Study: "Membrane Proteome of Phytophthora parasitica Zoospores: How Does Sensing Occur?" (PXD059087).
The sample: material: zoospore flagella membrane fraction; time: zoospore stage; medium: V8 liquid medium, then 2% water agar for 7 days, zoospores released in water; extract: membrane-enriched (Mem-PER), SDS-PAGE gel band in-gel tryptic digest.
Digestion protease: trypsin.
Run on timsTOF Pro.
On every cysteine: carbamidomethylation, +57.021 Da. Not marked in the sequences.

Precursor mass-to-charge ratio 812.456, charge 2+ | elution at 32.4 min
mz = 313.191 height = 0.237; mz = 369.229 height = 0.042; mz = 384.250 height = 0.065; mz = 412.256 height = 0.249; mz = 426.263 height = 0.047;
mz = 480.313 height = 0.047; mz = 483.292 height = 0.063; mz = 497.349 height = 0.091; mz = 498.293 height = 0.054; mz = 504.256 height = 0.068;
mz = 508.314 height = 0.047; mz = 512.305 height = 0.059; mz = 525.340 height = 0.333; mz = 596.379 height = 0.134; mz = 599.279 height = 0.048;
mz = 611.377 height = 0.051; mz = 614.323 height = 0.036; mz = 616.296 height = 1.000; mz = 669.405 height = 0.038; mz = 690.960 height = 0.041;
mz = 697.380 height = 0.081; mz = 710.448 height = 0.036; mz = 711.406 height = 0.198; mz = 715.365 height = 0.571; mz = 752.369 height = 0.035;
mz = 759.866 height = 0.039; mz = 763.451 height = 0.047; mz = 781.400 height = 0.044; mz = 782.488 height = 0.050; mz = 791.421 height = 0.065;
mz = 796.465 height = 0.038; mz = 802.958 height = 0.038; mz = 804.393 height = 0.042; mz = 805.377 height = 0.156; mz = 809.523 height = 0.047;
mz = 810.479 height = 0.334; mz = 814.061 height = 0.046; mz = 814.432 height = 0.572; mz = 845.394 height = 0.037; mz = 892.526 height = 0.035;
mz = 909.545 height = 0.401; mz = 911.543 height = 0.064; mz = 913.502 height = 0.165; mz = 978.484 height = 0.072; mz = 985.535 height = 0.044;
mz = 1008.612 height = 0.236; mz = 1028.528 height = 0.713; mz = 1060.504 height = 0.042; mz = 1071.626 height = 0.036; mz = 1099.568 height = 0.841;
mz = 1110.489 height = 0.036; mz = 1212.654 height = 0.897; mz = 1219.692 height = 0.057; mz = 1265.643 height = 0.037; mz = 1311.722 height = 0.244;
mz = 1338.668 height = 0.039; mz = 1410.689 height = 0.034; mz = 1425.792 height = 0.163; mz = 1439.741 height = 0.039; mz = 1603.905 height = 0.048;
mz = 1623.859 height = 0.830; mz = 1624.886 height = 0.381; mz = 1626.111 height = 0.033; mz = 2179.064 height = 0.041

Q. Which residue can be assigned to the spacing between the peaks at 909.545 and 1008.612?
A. That is a gap of 99.067, so it matches valine (V) (residue mass 99.068).

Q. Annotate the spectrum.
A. 313.191 b3; 412.256 b4; 497.349 a5; 508.314 b5-NH3; 525.340 b5; 596.379 b6; 616.296 y5; 711.406 b7; 715.365 y6; 810.479 b8; 814.432 y7; 909.545 b9; 913.502 y8; 1008.612 b10; 1028.528 y9; 1099.568 y10; 1212.654 y11; 1311.722 y12

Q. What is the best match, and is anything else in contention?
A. AQLVLADVVVPNEEK [0.99]

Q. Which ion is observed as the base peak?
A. The ion observed at m/z 616.296 is y5. It represents the last 5 residues (PNEEK), charge 1+.

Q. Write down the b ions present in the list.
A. b3, b4, b5, b6, b7, b8, b9 and b10.

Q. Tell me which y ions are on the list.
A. y5, y6, y7, y8, y9, y10, y11 and y12.

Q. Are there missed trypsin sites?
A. No, none.